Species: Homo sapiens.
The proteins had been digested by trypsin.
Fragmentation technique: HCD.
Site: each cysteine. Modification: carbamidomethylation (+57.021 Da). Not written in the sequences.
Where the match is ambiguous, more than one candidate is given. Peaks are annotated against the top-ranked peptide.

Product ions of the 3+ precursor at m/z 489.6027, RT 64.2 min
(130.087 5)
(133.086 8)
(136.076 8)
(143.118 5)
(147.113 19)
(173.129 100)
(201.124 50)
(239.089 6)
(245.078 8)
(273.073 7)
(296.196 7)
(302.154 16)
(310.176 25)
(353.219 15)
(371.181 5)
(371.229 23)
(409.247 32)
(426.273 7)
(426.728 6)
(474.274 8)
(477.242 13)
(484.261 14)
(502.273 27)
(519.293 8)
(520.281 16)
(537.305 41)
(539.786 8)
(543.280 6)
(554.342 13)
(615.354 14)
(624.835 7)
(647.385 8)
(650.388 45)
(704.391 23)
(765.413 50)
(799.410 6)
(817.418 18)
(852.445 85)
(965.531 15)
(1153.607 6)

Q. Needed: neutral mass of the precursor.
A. A neutral mass of 1465.786 Da follows from (m/z − 1.00728) × 3.

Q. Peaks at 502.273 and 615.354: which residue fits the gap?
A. Subtraction gives 113.081, which matches the residue mass of leucine or isoleucine (L/I) (113.084).

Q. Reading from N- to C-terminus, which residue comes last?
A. Lysine, written K.

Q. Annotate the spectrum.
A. 147.113 = y(1), 310.176 = y(2), 409.247 = y(3), 537.305 = y(4), 650.388 = y(5), 765.413 = y(6), 852.445 = y(7), 426.728 = y(7)(2+), 965.531 = y(8), 1153.607 = y(10), 201.124 = b(2), 371.229 = b(4), 502.273 = b(5), 615.354 = b(6), 817.418 = b(8), 130.087 = y(1)-NH3, 519.293 = y(4)-H2O, 520.281 = y(4)-NH3, 539.786 = y(9)-H2O(2+), 624.835 = y(11)-H2O(2+), 296.196 = b(3)-H2O, 353.219 = b(4)-H2O, 484.261 = b(5)-H2O, 799.410 = b(8)-H2O, 173.129 = a(2), 474.274 = a(5), 302.154 = int LGM, 136.076 = Imm-Y

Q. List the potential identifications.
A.
1) SLLGMLSDLQVYK 99%

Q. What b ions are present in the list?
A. b2, b4, b5, b6 and b8.